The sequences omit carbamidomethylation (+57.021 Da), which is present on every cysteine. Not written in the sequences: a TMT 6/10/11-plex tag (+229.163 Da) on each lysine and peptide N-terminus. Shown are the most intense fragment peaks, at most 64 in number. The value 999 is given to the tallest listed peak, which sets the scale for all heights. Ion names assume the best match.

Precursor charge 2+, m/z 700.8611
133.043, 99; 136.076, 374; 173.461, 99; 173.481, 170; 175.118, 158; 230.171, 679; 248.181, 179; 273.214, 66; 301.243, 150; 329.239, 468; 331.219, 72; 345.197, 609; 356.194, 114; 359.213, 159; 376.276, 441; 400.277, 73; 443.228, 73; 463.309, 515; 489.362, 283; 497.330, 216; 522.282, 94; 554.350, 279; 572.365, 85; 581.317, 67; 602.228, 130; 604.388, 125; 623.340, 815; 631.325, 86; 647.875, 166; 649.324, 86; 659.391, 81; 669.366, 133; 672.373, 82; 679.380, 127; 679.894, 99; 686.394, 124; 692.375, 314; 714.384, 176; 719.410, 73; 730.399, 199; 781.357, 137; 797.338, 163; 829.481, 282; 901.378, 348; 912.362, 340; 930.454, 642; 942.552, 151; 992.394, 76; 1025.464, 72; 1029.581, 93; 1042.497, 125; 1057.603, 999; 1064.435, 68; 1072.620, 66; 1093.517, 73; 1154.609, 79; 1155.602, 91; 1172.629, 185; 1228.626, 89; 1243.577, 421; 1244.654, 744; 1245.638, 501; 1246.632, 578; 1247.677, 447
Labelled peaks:
y1 +K 376.28
y2 +I 489.36
y3 +D 604.39
y4 +D 719.41
y6 +YC 1042.50
b1 +E 359.21
b2 +Y 522.28
b4 +CD 797.34
b5 +D 912.36
b6 +I 1025.46
a1 331.22
immonium C(cam) 133.04
immonium Y 136.08
whole tag 230.17
Best match: EYCDDIK
Conf.: 98%
Lower-ranked matches: none in contention
Modifications: only the fixed ones
Mass error: +1.2 ppm
Intensity explained: 21%
Bond coverage: 6 of 6
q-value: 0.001
Organism: Chlamydomonas reinhardtii
Order not shown by the fragments: none

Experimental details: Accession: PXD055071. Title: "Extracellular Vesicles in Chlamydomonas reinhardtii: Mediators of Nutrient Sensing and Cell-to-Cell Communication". The sample analysed here came from Chlamydomonas reinhardtii. Experimental condition: material: extracellular vesicles from culture medium. The proteins had been digested by trypsin. Spectra were recorded on Orbitrap Fusion using HCD fragmentation.